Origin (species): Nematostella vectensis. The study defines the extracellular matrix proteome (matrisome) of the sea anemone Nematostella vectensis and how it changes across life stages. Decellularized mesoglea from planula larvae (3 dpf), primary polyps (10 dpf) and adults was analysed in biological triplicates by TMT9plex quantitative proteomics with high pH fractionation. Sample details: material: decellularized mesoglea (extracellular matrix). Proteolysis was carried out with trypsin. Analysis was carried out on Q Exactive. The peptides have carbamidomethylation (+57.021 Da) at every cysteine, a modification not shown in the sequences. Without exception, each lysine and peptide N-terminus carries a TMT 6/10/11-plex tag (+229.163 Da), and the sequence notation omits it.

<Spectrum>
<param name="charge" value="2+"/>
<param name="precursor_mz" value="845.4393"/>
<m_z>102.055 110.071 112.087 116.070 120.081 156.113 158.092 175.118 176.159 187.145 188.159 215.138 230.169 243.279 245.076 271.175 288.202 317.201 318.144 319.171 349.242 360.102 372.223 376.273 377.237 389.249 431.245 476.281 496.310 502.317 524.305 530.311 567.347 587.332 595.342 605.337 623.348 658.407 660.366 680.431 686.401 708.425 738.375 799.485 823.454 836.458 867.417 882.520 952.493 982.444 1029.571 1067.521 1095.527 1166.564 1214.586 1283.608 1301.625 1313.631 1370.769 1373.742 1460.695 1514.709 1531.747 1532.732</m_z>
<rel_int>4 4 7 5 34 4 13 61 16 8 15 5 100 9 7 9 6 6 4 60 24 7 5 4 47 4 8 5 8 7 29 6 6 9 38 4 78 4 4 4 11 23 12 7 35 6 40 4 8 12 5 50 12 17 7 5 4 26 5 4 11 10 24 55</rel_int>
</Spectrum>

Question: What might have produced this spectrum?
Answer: FFAIDEDFSTLR
Match probability: 0.99
Alternative assignments: nothing close

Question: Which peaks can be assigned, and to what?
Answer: imm E 102.06 | imm R-NH3 112.09 | imm F 120.08 | y1-NH3 158.09 | y1 175.12 | internal TL-CO 187.15 | internal TL 215.14 | whole tag 230.17 | internal DE 245.08 | y2-NH3 271.18 | y2 288.20 | a1 349.24 | internal DED 360.10 | y3-NH3 372.22 | b1 377.24 | y3 389.25 | y4 476.28 | a2 496.31 | b2 524.31 | a3 567.35 | b3 595.34 | y5-H2O 605.34 | y5 623.35 | a4 680.43 | b4 708.43 | y6 738.38 | b5 823.45 | y7 867.42 | b6 952.49 | y8 982.44 | b7 1067.52 | y9 1095.53 | y10 1166.56 | b8 1214.59 | b9-H2O 1283.61 | b9 1301.63 | y11 1313.63

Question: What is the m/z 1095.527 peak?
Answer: m/z 1095.527 = y9; the last 9 residues (IDEDFSTLR), charge 1+.

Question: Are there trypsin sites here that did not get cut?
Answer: Zero missed sites.